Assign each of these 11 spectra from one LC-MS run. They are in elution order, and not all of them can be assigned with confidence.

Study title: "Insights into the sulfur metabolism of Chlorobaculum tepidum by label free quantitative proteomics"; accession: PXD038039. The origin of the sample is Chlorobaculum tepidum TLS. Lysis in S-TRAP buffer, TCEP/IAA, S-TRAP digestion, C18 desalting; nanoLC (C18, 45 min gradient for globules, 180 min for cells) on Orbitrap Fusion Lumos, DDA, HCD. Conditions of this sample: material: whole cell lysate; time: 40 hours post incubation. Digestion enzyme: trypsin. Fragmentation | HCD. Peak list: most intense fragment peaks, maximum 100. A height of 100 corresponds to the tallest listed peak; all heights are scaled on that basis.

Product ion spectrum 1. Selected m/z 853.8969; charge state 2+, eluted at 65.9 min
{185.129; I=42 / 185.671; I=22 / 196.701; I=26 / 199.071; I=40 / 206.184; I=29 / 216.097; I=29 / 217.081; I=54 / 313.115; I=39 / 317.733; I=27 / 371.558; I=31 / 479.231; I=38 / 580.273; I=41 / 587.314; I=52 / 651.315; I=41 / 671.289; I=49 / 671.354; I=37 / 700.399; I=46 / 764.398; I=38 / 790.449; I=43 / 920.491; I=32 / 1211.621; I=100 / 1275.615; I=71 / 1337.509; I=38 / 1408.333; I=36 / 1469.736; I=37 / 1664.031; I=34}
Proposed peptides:
  ESNTPEEGVIATGM(+15.99)GAK (confidence 0.90)
Mods: oxidation on M14
Precursor mass error: -2.1 ppm
Bond coverage: 7 of 16
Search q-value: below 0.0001
Precursor neutral mass: 1705.779 Da
Fragment matches: 479.231 = y(5), 580.273 = y(6), 651.315 = y(7), 764.398 = y(8), 920.491 = y(10), 1275.615 = y(13), 217.081 = b(2), 587.314 = y(7)-CH4SO, 700.399 = y(8)-CH4SO, 1211.621 = y(13)-CH4SO, 199.071 = b(2)-H2O, 313.115 = b(3)-H2O

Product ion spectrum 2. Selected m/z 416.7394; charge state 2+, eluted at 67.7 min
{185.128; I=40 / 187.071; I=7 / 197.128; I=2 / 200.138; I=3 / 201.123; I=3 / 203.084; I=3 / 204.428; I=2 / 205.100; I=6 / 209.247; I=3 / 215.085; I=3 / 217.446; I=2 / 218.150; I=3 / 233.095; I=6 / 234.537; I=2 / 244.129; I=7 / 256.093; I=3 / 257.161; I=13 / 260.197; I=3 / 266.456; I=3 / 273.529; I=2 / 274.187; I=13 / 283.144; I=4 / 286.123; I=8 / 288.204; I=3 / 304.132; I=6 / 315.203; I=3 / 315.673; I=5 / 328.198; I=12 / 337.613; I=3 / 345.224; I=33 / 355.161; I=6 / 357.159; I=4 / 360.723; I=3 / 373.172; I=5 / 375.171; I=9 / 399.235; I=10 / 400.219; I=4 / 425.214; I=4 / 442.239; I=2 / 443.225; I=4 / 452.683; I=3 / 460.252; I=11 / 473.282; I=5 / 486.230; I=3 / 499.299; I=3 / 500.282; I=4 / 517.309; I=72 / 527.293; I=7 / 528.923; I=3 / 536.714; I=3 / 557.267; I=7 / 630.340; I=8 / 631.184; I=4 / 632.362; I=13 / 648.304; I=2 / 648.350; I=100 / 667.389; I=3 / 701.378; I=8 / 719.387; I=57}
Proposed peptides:
  LAMTAAVR (confidence 0.99)
Mods: none
Precursor mass error: +0.7 ppm
Bond coverage: 5 of 7
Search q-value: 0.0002
Precursor neutral mass: 831.464 Da
Fragment matches: 274.187 = y(2), 345.224 = y(3), 517.309 = y(5), 648.350 = y(6), 719.387 = y(7), 185.128 = b(2), 257.161 = y(2)-NH3, 328.198 = y(3)-NH3, 399.235 = y(4)-NH3, 499.299 = y(5)-H2O, 500.282 = y(5)-NH3, 630.340 = y(6)-H2O, 315.673 = y(6)-H2O^2, 701.378 = y(7)-H2O, 203.084 = AM internal, 205.100 = MT-CO internal, 215.085 = MT-H2O internal, 233.095 = MT internal, 244.129 = TAA internal, 286.123 = AMT-H2O internal, 304.132 = AMT internal, 375.171 = AMTA internal

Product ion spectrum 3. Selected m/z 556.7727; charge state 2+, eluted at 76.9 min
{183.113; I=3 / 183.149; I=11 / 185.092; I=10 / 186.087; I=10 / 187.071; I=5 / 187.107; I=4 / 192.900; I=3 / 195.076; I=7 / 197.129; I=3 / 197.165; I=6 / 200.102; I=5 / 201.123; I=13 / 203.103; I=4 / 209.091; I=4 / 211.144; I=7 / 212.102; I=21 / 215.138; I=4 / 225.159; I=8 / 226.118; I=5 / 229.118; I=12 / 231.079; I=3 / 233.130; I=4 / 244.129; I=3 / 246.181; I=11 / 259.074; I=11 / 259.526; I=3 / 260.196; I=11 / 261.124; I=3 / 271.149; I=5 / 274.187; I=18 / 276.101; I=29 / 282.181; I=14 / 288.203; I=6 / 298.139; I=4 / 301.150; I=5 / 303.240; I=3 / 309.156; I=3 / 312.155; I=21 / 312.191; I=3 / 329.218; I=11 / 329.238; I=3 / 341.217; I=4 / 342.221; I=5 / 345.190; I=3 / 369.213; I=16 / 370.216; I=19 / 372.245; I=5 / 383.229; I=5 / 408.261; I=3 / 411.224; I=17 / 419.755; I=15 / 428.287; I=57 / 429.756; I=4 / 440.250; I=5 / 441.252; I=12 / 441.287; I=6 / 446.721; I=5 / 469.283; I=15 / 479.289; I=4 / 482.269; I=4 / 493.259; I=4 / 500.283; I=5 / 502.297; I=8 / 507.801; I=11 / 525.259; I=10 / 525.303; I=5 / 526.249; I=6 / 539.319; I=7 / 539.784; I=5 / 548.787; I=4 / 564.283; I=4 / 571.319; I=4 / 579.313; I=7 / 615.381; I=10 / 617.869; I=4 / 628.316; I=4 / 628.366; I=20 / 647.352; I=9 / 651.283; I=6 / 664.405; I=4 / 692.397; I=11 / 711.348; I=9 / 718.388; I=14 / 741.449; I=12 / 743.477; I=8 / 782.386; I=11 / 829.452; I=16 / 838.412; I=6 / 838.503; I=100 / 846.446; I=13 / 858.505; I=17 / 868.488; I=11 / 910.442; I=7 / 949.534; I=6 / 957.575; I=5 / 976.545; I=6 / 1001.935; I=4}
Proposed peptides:
  TTQAFEM(+15.99)LR (confidence 0.90)
Mods: oxidation on M7
Precursor mass error: -2.1 ppm
Bond coverage: 5 of 8
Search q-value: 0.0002
Precursor neutral mass: 1111.531 Da
Fragment matches: 288.203 = y(2), 564.283 = y(4), 711.348 = y(5), 782.386 = y(6), 910.442 = y(7), 203.103 = b(2), 500.283 = y(4)-CH4SO, 647.352 = y(5)-CH4SO, 718.388 = y(6)-CH4SO, 846.446 = y(7)-CH4SO, 446.721 = y(7)-H2O^2, 185.092 = b(2)-H2O

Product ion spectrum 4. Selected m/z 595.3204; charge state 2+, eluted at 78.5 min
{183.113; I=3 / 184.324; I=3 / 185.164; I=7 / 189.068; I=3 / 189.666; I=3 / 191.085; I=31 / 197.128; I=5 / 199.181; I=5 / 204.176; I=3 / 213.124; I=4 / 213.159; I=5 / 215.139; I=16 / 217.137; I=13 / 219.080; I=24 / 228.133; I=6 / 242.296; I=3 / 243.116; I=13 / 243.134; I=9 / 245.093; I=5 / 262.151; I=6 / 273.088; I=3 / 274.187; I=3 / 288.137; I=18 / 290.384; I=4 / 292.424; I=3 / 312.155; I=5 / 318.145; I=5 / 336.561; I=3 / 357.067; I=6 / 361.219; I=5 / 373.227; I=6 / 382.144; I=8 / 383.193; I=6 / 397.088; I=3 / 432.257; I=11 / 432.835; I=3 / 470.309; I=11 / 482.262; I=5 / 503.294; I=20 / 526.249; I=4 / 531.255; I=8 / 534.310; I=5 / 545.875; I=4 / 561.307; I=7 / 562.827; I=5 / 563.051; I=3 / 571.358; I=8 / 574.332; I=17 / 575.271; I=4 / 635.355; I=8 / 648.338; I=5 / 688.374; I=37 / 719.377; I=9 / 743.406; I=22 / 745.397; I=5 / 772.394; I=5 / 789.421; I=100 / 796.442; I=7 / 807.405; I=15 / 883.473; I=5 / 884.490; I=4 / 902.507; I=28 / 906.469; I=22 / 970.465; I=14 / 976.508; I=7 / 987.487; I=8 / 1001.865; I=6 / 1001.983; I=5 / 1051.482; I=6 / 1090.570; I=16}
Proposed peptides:
  VGMITNAAAVSR (confidence 0.99)
Mods: none
Precursor mass error: -1.9 ppm
Bond coverage: 9 of 11
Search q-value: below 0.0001
Precursor neutral mass: 1188.626 Da
Fragment matches: 262.151 = y(2), 361.219 = y(3), 432.257 = y(4), 503.294 = y(5), 574.332 = y(6), 688.374 = y(7), 789.421 = y(8), 902.507 = y(9), 1090.570 = y(11), 288.137 = b(3), 772.394 = y(8)-NH3, 884.490 = y(9)-H2O
Probably mixed in: M(+15.99)AYGDTIM(+15.99)VR/2 at m/z 594.77, with 219.080 = b(2), 274.187 = y(2), 382.144 = b(3), 534.310 = y(4), 635.355 = y(5), 807.405 = y(7), 970.465 = y(8)

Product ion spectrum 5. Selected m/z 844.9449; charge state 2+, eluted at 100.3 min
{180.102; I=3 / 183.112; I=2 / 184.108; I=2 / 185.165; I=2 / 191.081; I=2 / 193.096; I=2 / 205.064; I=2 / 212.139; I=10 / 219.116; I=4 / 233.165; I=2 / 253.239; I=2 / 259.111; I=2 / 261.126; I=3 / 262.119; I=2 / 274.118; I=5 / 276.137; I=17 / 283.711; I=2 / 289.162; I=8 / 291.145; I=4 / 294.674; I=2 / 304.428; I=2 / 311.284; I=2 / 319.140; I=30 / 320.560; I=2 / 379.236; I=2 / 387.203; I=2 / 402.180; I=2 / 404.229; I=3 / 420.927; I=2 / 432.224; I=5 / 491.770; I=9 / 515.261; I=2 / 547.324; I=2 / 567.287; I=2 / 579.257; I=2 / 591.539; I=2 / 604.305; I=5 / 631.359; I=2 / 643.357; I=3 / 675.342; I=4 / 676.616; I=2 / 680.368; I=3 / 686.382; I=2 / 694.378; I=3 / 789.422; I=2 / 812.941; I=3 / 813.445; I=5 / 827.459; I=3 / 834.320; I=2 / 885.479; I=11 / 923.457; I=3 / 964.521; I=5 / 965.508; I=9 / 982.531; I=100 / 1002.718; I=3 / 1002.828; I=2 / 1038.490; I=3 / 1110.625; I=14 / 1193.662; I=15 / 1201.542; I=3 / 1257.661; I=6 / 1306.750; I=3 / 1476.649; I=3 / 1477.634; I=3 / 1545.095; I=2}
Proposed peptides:
  GNFIM(+15.99)KPPLASVENR (confidence 0.99)
Mods: oxidation on M5
Precursor mass error: +2.2 ppm
Bond coverage: 8 of 14
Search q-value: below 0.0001
Precursor neutral mass: 1687.875 Da
Fragment matches: 289.162 = y(2), 604.305 = y(5), 675.342 = y(6), 885.479 = y(8), 982.531 = y(9), 491.770 = y(9)^2, 1110.625 = y(10), 1257.661 = y(11), 319.140 = b(3), 432.224 = b(4), 579.257 = b(5), 964.521 = y(9)-H2O, 965.508 = y(9)-NH3, 1193.662 = y(11)-CH4SO, 1306.750 = y(12)-CH4SO, 515.261 = b(5)-CH4SO, 643.357 = b(6)-CH4SO, 291.145 = a(3), 404.229 = a(4), 812.941 = p-CH4SO^2, 261.126 = IM(+15.99) internal, 262.119 = NF internal, 276.137 = M(+15.99)K internal, 379.236 = PPLA internal, 813.445 = p-CH4SO^2+i

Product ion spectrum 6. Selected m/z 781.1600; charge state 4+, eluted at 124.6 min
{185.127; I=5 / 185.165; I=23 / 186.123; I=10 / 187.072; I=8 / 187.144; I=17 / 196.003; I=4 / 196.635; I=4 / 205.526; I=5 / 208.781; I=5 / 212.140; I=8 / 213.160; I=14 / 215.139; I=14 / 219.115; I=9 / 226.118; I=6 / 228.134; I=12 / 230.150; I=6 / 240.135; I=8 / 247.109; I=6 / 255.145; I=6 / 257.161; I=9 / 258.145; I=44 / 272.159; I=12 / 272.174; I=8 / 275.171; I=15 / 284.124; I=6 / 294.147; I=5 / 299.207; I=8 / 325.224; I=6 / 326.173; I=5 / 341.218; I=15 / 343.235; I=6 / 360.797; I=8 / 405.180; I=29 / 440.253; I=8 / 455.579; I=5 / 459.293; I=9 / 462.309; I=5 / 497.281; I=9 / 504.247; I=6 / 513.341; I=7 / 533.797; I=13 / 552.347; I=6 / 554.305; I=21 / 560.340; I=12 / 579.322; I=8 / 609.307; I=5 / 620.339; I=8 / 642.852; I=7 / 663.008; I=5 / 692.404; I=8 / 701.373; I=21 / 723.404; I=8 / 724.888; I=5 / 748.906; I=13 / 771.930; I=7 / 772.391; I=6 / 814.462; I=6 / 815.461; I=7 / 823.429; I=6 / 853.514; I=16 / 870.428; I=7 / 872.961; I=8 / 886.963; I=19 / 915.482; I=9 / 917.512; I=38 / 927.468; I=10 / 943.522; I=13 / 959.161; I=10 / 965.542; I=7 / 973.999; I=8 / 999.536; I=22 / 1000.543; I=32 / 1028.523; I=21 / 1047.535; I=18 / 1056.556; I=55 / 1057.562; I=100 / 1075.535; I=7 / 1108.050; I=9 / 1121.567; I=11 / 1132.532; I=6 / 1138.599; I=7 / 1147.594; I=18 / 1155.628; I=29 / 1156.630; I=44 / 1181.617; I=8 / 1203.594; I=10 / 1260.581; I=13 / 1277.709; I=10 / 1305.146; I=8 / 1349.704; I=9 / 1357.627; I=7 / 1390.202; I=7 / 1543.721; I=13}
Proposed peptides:
  KTLGLGEESIFSRPEQPADTGKGYTLAQK (confidence 0.99)
Mods: none
Precursor mass error: +0.6 ppm
Bond coverage: 15 of 28
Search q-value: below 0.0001
Precursor neutral mass: 3120.611 Da
Fragment matches: 275.171 = y(2), 459.293 = y(4), 560.340 = y(5), 723.404 = y(6), 965.542 = y(9), 533.797 = y(10)^2, 1181.617 = y(11), 1349.704 = y(13), 973.999 = y(18)^2, 1047.535 = y(19)^2, 1147.594 = y(21)^2, 1305.146 = y(24)^2, 870.428 = y(24)^3, 1390.202 = y(26)^2, 230.150 = b(2), 343.235 = b(3), 513.341 = b(5), 915.482 = b(9), 886.963 = b(16)^2, 1028.523 = b(19)^2, 257.161 = y(2)-H2O, 258.145 = y(2)-NH3, 272.159 = y(5)-NH3^2, 1203.594 = y(22)-NH3^2, 212.140 = b(2)-H2O, 325.224 = b(3)-H2O, 552.347 = b(6)-H2O, 701.373 = b(13)-NH3^2, 228.134 = GLG internal, 284.124 = PAD internal, 341.218 = LGLG internal
Probably mixed in: SGLM(+15.99)VGGGAIFGPQPR/2 at m/z 780.40, with 272.174 = y(2), 405.180 = b(4), 497.281 = y(4), 504.247 = b(5), 554.305 = y(5), 814.462 = y(7), 999.536 = y(10), 1056.556 = y(11), 1155.628 = y(12)

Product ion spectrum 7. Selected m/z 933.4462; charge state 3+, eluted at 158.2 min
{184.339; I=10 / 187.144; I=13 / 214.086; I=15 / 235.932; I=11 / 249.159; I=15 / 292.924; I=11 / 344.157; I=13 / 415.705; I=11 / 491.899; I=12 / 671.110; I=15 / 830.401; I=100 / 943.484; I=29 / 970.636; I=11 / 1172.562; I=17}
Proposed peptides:
  GTNAYTWVEQTVYINDIPSNELDR (confidence 0.60)
Precursor neutral mass: 2797.317 Da
Fragment matches: 830.401 = y(7), 415.705 = y(7)^2, 943.484 = y(8), 1172.562 = y(10), 344.157 = b(4)

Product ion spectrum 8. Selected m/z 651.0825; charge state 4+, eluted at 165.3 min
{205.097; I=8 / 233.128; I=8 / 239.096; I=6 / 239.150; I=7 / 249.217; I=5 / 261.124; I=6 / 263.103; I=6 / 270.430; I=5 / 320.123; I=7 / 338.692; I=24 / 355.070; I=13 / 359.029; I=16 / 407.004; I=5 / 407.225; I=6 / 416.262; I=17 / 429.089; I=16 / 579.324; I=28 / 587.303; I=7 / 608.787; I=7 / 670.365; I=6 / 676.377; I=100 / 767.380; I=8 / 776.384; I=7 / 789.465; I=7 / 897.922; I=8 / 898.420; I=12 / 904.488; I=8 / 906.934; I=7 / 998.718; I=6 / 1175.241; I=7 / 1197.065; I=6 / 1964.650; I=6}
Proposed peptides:
  QKDPDVIEGHNIFGFDLPYLQR (confidence 0.60)
Precursor neutral mass: 2600.301 Da
Fragment matches: 416.262 = y(3), 579.324 = y(4), 676.377 = y(5), 338.692 = y(5)^2, 789.465 = y(6), 904.488 = y(7), 906.934 = b(16)^2, 239.150 = b(2)-H2O, 608.787 = b(11)-NH3^2, 897.922 = b(16)-H2O^2, 898.420 = b(16)-NH3^2, 205.097 = FG internal, 233.128 = PY-CO internal, 261.124 = PY internal, 263.103 = FD internal, 320.123 = GFD internal

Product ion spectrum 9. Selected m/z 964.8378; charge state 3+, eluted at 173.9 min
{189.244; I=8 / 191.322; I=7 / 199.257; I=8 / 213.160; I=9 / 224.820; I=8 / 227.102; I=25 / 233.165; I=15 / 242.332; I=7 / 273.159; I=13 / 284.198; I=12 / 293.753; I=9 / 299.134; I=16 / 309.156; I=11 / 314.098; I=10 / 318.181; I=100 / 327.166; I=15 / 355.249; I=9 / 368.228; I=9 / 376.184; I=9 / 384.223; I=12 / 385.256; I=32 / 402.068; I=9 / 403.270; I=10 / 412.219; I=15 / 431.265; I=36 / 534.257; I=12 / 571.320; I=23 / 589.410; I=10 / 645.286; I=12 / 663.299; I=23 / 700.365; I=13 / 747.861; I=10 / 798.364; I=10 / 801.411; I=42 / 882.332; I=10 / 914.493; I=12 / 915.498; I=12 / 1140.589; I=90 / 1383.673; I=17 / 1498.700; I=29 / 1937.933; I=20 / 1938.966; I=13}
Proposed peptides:
  GLFIIPSNLPTQIDNEPEITEGEPLR (confidence 0.90)
Mods: none
Precursor mass error: -0.0 ppm
Bond coverage: 11 of 25
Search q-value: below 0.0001
Precursor neutral mass: 2891.492 Da
Fragment matches: 385.256 = y(3), 571.320 = y(5), 700.365 = y(6), 801.411 = y(7), 914.493 = y(8), 1140.589 = y(10), 1383.673 = y(12), 1498.700 = y(13), 1937.933 = y(17), 318.181 = b(3), 431.265 = b(4), 368.228 = y(3)-NH3, 403.270 = a(4), 227.102 = EP internal, 299.134 = PSN internal, 309.156 = PTQ-H2O internal, 327.166 = PTQ internal, 412.219 = IPSN internal, 915.498 = y(8)+i

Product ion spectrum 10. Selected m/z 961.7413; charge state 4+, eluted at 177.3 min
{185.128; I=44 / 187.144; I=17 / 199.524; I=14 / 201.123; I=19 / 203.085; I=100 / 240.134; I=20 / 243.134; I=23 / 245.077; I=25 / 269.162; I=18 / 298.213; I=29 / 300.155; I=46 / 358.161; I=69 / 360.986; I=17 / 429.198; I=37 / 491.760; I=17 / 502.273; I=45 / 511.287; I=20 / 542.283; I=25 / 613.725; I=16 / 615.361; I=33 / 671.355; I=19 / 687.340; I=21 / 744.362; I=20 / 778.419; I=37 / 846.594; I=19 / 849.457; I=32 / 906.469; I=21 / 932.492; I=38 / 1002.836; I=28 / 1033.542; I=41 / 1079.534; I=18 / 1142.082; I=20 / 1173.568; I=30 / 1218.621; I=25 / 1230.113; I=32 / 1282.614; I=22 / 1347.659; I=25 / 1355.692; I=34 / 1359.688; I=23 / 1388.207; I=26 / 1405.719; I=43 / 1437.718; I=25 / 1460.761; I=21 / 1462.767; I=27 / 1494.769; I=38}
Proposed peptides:
  AMLEDIAILTGGTVISEEKGYKLENATM(+15.99)AYLGQAAR (confidence 0.90)
Mods: oxidation on M28
Precursor mass error: -1.9 ppm
Bond coverage: 10 of 35
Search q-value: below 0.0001
Precursor neutral mass: 3842.936 Da
Fragment matches: 502.273 = y(5), 615.361 = y(6), 778.419 = y(7), 849.457 = y(8), 1282.614 = y(12), 1173.568 = y(21)^2, 1230.113 = y(22)^2, 1437.718 = y(27)^2, 203.085 = b(2), 744.362 = b(7), 932.492 = y(9)-CH4SO, 1033.542 = y(10)-CH4SO, 1079.534 = y(10)-H2O, 1218.621 = y(12)-CH4SO, 1347.659 = y(13)-CH4SO, 1405.719 = y(27)-CH4SO^2, 298.213 = IAI internal, 300.155 = DIA internal, 358.161 = LED internal, 429.198 = EDIA internal

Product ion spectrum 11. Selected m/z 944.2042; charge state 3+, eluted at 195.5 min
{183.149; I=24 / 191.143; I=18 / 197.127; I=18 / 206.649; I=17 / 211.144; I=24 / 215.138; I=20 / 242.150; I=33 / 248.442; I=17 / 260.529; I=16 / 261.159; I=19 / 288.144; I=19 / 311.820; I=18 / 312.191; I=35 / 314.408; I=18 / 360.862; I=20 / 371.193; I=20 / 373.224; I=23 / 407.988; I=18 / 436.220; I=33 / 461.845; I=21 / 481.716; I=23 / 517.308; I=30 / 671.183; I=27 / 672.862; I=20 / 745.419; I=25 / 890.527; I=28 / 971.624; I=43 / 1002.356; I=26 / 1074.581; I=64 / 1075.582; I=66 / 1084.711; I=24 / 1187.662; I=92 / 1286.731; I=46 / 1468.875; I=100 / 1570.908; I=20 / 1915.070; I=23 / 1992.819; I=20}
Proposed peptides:
  AGLELFLGSYPITPASEILQTLAGLKK (confidence 0.60)
Precursor neutral mass: 2829.591 Da
Fragment matches: 971.624 = y(9), 1084.711 = y(10), 1468.875 = y(14), 890.527 = y(17)^2, 242.150 = b(3), 371.193 = b(4), 312.191 = PIT internal